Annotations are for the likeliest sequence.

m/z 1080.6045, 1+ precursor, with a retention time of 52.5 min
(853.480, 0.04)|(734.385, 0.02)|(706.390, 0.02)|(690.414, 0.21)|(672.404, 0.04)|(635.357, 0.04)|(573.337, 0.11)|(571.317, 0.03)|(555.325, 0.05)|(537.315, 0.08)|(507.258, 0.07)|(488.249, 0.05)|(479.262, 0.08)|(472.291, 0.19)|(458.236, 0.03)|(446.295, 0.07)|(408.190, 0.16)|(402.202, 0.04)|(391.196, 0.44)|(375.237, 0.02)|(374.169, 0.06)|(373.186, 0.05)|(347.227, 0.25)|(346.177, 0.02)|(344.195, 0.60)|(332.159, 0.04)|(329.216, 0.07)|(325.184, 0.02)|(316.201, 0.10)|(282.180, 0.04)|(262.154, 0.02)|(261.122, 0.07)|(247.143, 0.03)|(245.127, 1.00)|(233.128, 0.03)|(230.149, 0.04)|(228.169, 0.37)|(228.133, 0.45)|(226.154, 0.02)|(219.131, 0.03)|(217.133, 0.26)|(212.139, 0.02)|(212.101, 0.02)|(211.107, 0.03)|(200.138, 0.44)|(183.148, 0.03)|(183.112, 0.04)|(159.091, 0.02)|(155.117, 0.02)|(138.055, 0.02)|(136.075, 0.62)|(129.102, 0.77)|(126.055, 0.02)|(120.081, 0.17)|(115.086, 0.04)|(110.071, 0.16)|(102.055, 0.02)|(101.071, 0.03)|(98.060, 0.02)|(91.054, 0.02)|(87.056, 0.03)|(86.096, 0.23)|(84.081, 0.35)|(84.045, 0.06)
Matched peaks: 84.081 [immonium K-NH3], 86.096 [immonium L/I], 87.056 [a(1)], 120.081 [immonium F], 136.075 [immonium Y], 200.138 [a(2)], 219.131 [y(2)], 228.133 [b(2)], 329.216 [y(3)-H2O], 344.195 [internal-PFV], 347.227 [y(3)], 375.237 [internal-FVK], 391.196 [b(3)], 408.190 [internal-YPF], 446.295 [y(4)], 472.291 [internal-PFVK], 488.249 [b(4)], 507.258 [internal-YPFV], 573.337 [internal-PFVKT], 672.404 [y(6)-H2O], 690.414 [y(6)], 706.390 [a(6)], 734.385 [b(6)], 853.480 [y(7)]
What it could be:
1) NLYPFVKTV (confidence 99%)
Modifications: none; Matched intensity: 55%; Protein match: Bifunctional purine biosynthesis protein ATIC (ATIC, P31939); Taxon: Homo sapiens; Precursor neutral mass: 1079.597 Da; Order not shown by the fragments: N1-L2, T8-V9

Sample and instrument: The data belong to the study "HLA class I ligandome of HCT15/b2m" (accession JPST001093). Source species: Homo sapiens. The spectra come from peptides that were not subjected to protease digestion. The experiment used Q Exactive as its mass spectrometer.